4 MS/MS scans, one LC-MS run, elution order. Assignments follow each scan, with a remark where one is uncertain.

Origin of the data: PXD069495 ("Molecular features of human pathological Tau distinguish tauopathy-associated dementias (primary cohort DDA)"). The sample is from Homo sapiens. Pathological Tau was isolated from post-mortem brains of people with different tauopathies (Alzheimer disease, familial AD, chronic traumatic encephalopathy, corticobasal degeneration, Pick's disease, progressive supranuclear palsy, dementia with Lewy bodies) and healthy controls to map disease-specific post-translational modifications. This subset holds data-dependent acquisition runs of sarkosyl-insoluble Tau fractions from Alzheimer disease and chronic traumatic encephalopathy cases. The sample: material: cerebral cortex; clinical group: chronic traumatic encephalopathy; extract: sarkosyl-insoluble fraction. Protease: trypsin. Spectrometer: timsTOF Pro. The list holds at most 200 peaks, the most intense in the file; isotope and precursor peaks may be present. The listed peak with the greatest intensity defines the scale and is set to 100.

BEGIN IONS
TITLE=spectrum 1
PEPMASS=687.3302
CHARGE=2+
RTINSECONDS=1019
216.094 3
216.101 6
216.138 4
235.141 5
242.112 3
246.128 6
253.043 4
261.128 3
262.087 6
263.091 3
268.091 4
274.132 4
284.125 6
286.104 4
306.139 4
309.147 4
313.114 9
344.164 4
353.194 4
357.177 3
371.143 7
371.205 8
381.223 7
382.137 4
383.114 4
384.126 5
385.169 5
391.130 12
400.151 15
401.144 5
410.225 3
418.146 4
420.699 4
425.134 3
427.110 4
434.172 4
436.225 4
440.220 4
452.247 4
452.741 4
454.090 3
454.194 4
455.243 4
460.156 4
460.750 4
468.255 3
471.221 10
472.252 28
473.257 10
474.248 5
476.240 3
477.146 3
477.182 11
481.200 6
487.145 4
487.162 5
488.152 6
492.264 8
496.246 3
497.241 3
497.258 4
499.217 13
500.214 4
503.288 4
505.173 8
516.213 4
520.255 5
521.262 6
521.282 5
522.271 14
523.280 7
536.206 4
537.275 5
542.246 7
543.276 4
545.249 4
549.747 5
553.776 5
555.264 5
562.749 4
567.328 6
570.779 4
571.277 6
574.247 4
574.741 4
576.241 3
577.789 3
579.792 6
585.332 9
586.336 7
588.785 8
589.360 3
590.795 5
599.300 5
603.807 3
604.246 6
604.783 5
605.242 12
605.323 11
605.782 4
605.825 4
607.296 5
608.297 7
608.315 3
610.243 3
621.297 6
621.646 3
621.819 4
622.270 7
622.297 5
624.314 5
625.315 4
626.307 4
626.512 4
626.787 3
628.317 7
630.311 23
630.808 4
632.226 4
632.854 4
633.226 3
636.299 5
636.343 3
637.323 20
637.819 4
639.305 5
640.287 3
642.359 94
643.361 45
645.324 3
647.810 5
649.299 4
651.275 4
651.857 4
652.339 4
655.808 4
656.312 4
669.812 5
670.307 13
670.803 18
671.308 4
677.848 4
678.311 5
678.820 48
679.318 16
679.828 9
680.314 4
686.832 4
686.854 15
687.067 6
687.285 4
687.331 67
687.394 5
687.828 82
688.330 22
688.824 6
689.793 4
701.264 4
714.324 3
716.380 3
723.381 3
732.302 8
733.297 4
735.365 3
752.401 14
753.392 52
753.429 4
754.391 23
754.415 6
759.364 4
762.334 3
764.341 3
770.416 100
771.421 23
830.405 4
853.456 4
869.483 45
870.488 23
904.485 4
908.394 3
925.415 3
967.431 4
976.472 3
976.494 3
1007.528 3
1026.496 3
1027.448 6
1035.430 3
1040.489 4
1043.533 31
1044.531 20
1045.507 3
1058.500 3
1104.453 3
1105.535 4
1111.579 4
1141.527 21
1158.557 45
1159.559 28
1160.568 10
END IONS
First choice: NTDC[Propionamide]VQGLTHSK
Confidence: 99%
Not ruled out: none
Chemical formula: C55H92N18O21S
Calculated monoisotopic mass: 1372.6405 Da
Backbone bonds with an ion: 9 of 11
Termini: one end was not made by the enzyme
Fragment annotation: b2 (216.101) | y2-H2O (216.138) | b3-H2O (313.114) | y3-H2O (353.194) | y3 (371.205) | int. TDC[Propionamide] (391.130) | y4 (472.252) | y4 iso1 (473.257) | b4-H2O (487.162) | b4-NH3 (488.152) | b4 (505.173) | y9++ (522.271) | y5-H2O (567.328) | y10-H2O++ (570.779) | y10-NH3++ (571.277) | y10++ (579.792) | y5 (585.332) | y5 iso1 (586.336) | b5 (604.246) | y11-H2O++ (621.297) | y11++ (630.311) | y11++ iso1 (630.808) | y6 (642.359) | y6 iso1 (643.361) | precursor-NH3++ (678.820) | precursor-NH3++ iso1 (679.318) | precursor++ (687.331) | precursor++ iso1 (687.828) | precursor++ iso2 (688.330) | b6 (732.302) | y7-H2O (752.401) | y7-NH3 (753.392) | y7-NH3 iso1 (754.391) | y7 (770.416) | y7 iso1 (771.421) | y8 (869.483) | y8 iso1 (870.488) | y9-NH3 (1026.496) | y9 (1043.533) | y9 iso1 (1044.531) | y10-NH3 (1141.527) | y10 (1158.557) | y10 iso1 (1159.559) | y10 iso2 (1160.568)

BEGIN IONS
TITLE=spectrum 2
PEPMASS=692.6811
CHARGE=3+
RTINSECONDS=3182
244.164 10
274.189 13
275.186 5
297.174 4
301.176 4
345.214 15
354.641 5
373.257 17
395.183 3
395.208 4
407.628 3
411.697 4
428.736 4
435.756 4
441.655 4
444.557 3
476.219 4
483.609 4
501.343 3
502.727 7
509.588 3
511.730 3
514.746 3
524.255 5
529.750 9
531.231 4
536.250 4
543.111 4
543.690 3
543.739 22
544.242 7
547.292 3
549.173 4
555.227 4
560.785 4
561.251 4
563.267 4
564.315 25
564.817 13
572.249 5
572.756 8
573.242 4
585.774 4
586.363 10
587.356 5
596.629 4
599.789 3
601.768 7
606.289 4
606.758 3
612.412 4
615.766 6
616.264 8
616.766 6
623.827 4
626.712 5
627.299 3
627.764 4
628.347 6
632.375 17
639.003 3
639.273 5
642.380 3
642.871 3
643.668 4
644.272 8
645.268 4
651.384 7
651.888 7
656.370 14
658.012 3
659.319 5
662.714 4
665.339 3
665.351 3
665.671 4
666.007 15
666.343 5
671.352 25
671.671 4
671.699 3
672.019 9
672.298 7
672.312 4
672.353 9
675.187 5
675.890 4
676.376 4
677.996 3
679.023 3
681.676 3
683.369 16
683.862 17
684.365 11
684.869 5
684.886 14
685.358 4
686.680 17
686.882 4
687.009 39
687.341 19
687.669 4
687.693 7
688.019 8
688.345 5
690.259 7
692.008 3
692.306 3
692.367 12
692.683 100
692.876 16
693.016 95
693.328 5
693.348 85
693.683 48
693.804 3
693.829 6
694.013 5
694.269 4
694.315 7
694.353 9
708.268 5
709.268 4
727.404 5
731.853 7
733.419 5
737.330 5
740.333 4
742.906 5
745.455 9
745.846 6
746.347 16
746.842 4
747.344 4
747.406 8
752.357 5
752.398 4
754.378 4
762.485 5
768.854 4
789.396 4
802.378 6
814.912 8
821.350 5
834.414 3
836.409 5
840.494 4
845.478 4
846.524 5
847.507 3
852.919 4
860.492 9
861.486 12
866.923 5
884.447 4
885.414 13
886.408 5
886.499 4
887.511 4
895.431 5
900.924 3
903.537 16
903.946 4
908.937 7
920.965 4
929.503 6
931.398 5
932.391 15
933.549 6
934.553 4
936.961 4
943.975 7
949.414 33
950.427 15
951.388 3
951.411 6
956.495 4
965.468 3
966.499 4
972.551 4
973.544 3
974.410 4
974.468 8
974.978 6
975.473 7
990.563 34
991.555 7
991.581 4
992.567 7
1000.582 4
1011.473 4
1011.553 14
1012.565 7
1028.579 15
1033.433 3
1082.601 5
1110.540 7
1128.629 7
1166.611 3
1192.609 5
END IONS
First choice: KGEM[Oxidation]MDLQHGSLFLQTPK
Confidence: 60%
Not ruled out: KGEMM[Oxidation]DLQHGSLFLQTPK (40%)
Fragment annotation, assuming the first: y2 (244.164) | y3 (345.214) | b6++ (354.641) | b9++ (543.739) | b9++ iso1 (544.242) | y10++ (564.315) | y10++ iso1 (564.817) | b10++ (572.249) | y5 (586.363) | b11-H2O++ (606.758) | b11++ (615.766) | b11++ iso1 (616.264) | b11++ iso2 (616.766) | y11++ (628.347) | b6-CH4SO (644.272) | precursor-CH4SO+++ (671.352) | b12++ (672.298) | y12-H2O++ (675.890) | y12-NH3++ (676.376) | y12++ (684.886) | precursor-H2O+++ (686.680) | precursor-NH3+++ (687.009) | precursor-NH3+++ iso1 (687.341) | b6-H2O (690.259) | precursor+++ (692.683) | precursor+++ iso1 (693.016) | precursor+++ iso2 (693.348) | precursor+++ iso3 (693.683) | b6 (708.268) | b6 iso1 (709.268) | y6 (733.419) | b13-NH3++ (737.330) | b13++ (745.846) | b14++ (802.378) | b7 (821.350) | y7 (846.524) | b8-CH4SO (885.414) | b8-H2O (931.398) | b8-NH3 (932.391) | y8 (933.549) | y8 iso1 (934.553) | y16-H2O++ (936.961) | b8 (949.414) | b17++ (965.468) | y9-H2O (972.551) | y17++ (974.468) | y17++ iso1 (974.978) | y17++ iso2 (975.473) | y9 (990.563)

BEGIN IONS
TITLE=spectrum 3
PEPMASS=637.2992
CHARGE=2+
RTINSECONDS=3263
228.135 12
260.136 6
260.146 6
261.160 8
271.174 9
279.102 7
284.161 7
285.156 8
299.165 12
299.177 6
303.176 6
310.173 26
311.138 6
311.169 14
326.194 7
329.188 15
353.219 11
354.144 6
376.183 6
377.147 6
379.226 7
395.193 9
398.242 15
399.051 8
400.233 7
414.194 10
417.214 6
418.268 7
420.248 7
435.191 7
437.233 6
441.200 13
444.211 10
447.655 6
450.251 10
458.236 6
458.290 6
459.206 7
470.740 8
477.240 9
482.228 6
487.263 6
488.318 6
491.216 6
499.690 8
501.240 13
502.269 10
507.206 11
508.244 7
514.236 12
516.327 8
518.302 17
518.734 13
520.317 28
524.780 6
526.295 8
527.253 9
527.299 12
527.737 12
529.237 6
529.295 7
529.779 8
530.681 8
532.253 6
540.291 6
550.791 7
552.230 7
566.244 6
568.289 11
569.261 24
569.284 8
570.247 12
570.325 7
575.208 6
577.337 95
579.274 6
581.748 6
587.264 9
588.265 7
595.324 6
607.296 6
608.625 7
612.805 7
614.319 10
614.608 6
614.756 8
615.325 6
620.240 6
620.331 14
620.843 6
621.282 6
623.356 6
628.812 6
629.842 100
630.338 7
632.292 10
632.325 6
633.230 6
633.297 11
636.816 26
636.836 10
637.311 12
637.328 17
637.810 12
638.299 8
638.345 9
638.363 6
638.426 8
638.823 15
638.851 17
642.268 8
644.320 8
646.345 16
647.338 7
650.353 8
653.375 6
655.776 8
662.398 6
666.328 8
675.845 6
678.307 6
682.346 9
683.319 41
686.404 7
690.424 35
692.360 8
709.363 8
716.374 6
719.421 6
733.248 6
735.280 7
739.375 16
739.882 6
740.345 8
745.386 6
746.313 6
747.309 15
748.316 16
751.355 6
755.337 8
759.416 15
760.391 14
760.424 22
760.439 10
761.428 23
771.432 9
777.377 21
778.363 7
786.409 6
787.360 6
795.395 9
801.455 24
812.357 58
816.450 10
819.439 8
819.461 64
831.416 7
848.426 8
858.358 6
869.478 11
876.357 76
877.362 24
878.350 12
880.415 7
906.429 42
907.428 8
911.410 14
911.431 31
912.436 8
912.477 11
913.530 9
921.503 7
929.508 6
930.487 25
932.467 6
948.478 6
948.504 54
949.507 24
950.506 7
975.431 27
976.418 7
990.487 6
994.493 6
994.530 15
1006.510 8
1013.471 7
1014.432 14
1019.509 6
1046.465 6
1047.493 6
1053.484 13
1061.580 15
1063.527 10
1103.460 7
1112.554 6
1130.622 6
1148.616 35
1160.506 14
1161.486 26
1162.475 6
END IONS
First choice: GYFEYIE[Dehydrated]ENK
Confidence: 20%
Not ruled out: GYFEYIEE[Dehydrated]NK (20%); anything else (60%)
Fragment annotation, assuming the first: y2 (261.160) | y4 (501.240) | y8-NH3++ (518.734) | y8++ (527.253) | y5 (614.319) | y5 iso1 (615.325) | b5-H2O (642.268) | b6-H2O (755.337) | y6 (777.377) | y7 (906.429) | y7 iso1 (907.428) | y8 (1053.484)

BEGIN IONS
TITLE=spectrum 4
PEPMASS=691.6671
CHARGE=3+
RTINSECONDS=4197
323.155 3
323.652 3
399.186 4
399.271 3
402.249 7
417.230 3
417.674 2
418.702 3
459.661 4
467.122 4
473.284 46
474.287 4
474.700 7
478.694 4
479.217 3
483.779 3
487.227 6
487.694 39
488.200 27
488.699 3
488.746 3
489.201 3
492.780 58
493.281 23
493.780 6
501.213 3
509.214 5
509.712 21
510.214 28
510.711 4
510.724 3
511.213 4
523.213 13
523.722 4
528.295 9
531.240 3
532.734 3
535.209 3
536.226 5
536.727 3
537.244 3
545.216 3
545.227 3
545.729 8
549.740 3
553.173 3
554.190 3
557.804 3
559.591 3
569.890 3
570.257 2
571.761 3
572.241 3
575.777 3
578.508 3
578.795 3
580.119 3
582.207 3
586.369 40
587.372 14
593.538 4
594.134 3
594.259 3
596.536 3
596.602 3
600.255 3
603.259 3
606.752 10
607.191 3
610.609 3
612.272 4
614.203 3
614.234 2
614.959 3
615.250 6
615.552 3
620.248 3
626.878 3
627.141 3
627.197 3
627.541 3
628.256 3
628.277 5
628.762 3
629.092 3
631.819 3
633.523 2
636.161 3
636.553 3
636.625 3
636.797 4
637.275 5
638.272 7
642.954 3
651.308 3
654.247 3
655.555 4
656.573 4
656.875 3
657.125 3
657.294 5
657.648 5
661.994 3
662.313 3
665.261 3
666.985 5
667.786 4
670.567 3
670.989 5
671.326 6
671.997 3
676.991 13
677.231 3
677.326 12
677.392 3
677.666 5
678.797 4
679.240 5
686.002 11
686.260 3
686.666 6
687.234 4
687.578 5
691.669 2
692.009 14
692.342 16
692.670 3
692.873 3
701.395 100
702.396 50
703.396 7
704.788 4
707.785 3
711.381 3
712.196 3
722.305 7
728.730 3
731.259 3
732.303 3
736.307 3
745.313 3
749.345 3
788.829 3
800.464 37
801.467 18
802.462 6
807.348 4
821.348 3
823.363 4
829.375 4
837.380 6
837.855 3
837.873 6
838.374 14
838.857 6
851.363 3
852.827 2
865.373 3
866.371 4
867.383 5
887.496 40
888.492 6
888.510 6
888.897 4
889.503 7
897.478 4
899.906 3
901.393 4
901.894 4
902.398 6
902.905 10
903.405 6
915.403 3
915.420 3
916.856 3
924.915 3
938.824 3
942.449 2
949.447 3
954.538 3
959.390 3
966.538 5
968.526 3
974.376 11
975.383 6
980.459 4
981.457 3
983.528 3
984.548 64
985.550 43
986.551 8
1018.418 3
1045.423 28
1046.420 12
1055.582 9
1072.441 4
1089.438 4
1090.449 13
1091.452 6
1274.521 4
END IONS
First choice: ILATPPQEDAPSVDIANIR with an iron(III) ion in place of three protons (+52.911 Da); the site is not settled
Confidence: 90%
Not ruled out: none
Fragment annotation: int. PSVD (399.186) | y3 (402.249) | y4 (473.284) | y4 iso1 (474.287) | y9-H2O++ (483.779) | y9++ (492.780) | y9++ iso1 (493.281) | y9++ iso2 (493.780) | y10++ (528.295) | y5 (586.369) | y5 iso1 (587.372) | int. PQED[Cation:Fe]A (594.134) | y11-H2O++ (603.259) | y11++ (612.272) | y12-H2O++ (667.786) | precursor-NH3+++ (686.002) | precursor+++ (691.669) | y6 (701.395) | y6 iso1 (702.396) | y6 iso2 (703.396) | y13-NH3++ (732.303) | y7 (800.464) | y7 iso1 (801.467) | y8 (887.496) | y8 iso1 (888.492) | y8 iso2 (889.503) | y17-NH3++ (915.403) | y9-H2O (966.538) | y18++ (980.459) | y9 (984.548) | y9 iso1 (985.550) | y9 iso2 (986.551) | b9 (1018.418) | y10 (1055.582) | b10 (1089.438)